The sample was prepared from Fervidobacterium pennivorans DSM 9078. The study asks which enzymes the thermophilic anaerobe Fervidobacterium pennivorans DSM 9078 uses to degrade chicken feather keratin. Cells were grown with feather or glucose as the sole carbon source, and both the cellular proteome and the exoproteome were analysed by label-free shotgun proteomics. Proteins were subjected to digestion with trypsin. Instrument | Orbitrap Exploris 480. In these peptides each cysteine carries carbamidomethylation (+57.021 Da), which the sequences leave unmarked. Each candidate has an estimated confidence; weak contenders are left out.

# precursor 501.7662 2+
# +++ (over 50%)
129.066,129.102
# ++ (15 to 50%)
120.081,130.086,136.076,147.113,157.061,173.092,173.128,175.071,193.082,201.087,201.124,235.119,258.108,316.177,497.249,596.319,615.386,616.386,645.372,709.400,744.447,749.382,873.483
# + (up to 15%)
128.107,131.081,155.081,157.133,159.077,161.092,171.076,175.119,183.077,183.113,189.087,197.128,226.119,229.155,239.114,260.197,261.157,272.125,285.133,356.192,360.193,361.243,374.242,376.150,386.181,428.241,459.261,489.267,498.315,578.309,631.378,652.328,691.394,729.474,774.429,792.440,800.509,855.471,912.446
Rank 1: HPVYVLTSS (very strong)
Elemental formula: C46H71N11O14
Theoretical neutral mass: 1001.5182 Da
Cleavages seen: 5 of 8
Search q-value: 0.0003
Protein match: Serine-pyruvate aminotransferase/archaeal aspartate aminotransferase (Ferpe_0342, H9UAE0)
Taxon: Fervidobacterium pennivorans
Neutral mass: 1001.518 Da
Specificity: one end was not made by the enzyme
Residues the ladder does not order: H1-P2, V3-Y4
What each peak is: y2 (193.08) | b2 (235.12) | b4 (497.25) | b5 (596.32) | b6 (709.40) | y2-H2O (175.07) | b3-H2O (316.18) | b5-H2O (578.31) | b6-H2O (691.39) | b7-H2O (792.44) | internal PVY (360.19) | internal PVYV (459.26) | imm. Y (136.08)